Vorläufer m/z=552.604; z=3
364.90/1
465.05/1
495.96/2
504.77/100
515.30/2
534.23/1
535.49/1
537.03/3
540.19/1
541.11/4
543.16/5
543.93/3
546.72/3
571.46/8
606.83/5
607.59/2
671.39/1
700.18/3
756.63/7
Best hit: no reliable match
Observed mass: 1654.790 Da

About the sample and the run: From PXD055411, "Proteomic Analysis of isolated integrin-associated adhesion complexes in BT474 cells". The biological source of the sample is Homo sapiens. Conditions of this sample: strain: BT474; material: isolated integrin-associated adhesion complexes. Measured on LTQ FT. Low-resolution MS/MS; allow 0.5 m/z on fragment masses.